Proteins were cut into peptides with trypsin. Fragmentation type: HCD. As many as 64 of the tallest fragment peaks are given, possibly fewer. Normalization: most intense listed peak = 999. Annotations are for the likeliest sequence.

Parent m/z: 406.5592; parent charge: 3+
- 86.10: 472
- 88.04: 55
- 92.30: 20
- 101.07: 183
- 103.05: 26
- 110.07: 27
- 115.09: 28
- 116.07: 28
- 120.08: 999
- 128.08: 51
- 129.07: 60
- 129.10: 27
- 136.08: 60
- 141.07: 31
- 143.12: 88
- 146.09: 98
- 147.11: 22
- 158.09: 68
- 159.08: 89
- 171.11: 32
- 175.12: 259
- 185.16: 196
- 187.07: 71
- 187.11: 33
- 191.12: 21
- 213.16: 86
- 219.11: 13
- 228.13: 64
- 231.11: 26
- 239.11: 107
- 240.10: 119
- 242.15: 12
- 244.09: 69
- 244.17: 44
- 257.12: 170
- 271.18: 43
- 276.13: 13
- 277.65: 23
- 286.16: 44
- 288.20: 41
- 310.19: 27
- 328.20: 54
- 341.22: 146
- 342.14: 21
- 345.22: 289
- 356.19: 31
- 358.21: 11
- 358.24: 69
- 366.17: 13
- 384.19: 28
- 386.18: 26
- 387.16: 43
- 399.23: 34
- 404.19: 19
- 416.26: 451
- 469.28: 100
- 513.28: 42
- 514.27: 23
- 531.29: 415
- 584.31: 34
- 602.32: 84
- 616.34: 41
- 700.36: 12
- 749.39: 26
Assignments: 175.12 y1 +R; 288.20 y2 +I; 345.22 y3 +G; 416.26 y4 +A; 531.29 y5 +D; 602.32 y6 +A; 749.39 y7 +F; 213.16 b2 +LV; 341.22 b3 +Q; 469.28 b4 +Q; 616.34 b5 +F; 158.09 y1-NH3; 271.18 y2-NH3; 328.20 y3-NH3; 399.23 y4-NH3; 513.28 y5-H2O; 584.31 y6-H2O; 185.16 a2; 129.07 AG internal; 143.12 GI-CO internal; 159.08 AD-CO internal; 171.11 GI internal; 187.07 AD internal; 191.12 FA-CO internal; 219.11 FA internal; 228.13 VQ internal; 242.15 AGI internal; 244.09 DAG internal; 257.12 QQ internal; 276.13 QF internal; 356.19 VQQ internal; 404.19 QQF internal; 86.10 imm(L/I); 88.04 imm(D); 101.07 imm(Q); 120.08 imm(F)
Call: LVQQFADAGIR
Conf.: 0.99
Precursor error: -0.5 ppm; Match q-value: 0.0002; Measured neutral mass: 1216.656 Da; Residues the ladder does not order: L1-V2